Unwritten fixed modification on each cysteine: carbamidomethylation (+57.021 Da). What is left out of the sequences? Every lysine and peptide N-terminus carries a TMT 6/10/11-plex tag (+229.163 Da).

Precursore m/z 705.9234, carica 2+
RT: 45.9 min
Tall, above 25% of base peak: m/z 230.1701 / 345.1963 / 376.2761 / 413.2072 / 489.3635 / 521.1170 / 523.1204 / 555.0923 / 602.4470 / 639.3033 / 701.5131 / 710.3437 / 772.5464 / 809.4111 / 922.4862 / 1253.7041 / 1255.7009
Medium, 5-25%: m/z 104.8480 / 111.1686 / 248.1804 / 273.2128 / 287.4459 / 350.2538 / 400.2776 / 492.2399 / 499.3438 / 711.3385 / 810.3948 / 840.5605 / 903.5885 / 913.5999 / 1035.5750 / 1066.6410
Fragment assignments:
230.1701  cleaved tag
345.1963  b1
376.2761  y1
489.3635  y2
602.4470  y3
639.3033  b3
701.5131  y4
710.3437  b4
772.5464  y5
809.4111  b5
903.5885  y6
922.4862  b6
1035.5750  b7
1066.6410  y7
Peptide call: DYMAVLIK [firm, 99%]
Modified residues: only the fixed ones | Calculated mass: 1409.8358 Da | Precursor error: -2.5 ppm | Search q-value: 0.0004 | Protein match: Contactin-associated protein 1 (Cntnap1, O54991) | Location: 1107-1114 | Protein's organism: Mus musculus | Observed mass: 1409.832 Da

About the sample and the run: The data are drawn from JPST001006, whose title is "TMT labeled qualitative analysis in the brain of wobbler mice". Organism: Mus musculus. The study compares brain proteomes of wobbler mice, a model of amyotrophic lateral sclerosis (ALS), with wild-type littermates. Samples were TMT-labelled, pooled and fractionated at high pH; each run is one fraction of the pooled mixture. Conditions of this sample: material: brain; tmt mix: wobbler and wild type; fraction: 5. The digest was prepared with trypsin. MS instrument: Q Exactive.